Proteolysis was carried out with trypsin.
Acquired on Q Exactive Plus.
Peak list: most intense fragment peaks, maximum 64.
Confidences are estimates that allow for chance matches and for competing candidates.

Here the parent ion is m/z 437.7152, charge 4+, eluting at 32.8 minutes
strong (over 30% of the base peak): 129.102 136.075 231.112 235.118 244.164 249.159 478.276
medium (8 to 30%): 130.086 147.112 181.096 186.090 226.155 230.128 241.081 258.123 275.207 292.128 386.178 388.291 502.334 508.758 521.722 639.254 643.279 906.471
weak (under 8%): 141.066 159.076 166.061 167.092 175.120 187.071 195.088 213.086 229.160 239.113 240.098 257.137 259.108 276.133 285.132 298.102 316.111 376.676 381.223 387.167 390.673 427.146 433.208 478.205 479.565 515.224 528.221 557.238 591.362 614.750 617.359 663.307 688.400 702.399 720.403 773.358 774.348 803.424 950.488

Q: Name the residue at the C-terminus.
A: K, that is, lysine.

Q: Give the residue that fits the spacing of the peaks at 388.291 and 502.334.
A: Taking the difference yields 114.043, in agreement with asparagine (N), residue mass 114.043.

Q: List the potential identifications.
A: QFQEAGHFDADNIKK, probability 99%

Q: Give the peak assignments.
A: y1-H2O (129.102), y1-NH3 (130.086), y1 (147.112), b2-H2O (258.123), b2-NH3 (259.108), y2 (275.207), b2 (276.133), b3-H2O (386.178), b3-NH3 (387.167), y3 (388.291), b7-H2O²⁺ (390.673), prec-H2O⁴⁺ (433.208), y4 (502.334), b4-H2O (515.224), b9-H2O²⁺ (521.722), b10-H2O²⁺ (557.238), b11-H2O²⁺ (614.750), y5 (617.359), b6-H2O (643.279), y6 (688.400), y7 (803.424), y8 (950.488)
Likely interfering peptide: IYQGEELPHPK (3+, m/z 437.56): y2 (244.164), y3 (381.223), y4 (478.276), y5 (591.362), y6 (720.403), y8 (906.471)